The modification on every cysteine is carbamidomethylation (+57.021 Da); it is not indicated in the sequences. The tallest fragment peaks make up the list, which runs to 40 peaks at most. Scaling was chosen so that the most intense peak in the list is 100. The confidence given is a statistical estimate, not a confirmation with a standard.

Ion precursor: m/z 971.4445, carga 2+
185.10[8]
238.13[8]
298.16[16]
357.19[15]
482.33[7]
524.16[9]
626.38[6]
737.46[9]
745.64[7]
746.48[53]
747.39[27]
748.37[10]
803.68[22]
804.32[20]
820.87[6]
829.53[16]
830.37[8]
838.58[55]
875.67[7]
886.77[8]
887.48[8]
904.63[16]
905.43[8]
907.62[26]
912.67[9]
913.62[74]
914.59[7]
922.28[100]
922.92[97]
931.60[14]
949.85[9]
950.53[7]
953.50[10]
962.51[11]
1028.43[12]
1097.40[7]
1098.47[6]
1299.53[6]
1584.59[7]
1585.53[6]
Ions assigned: y1+ +R[+10.0083] = 185.10, y2+ +L = 298.16, y4+ +PE = 524.16, y14++ = 746.48, y15++ +D = 803.68, y16++ +S[+79.9663] = 887.48, y8-H2O+ = 931.60, y9-H2O+ = 1028.43, y12-H2O+ = 1299.53, y14-H2O++ = 737.46, y16-H3PO4++ = 838.58, y17-H3PO4++ = 886.77, b3-H3PO4+ = 238.13, b12-H3PO4+ = 1097.40, precursor-H3PO4++ = 922.28, precursor-H2O++ = 962.51
Suggested sequence: APS[+79.9663]DSSLGTPSDGR[+10.0083]PELR[+10.0083] - 0.75; APSDSSLGTPS[+79.9663]DGR[+10.0083]PELR[+10.0083] - 0.15
From protein: Cdc42-interacting protein 4 (TRIP10, Q15642)

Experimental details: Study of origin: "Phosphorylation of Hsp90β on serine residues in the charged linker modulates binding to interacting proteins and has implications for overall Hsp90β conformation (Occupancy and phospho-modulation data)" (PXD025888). Biological source: Homo sapiens. Acquisition was done on Orbitrap Fusion. The fragment scans are low resolution (about ±0.5 m/z).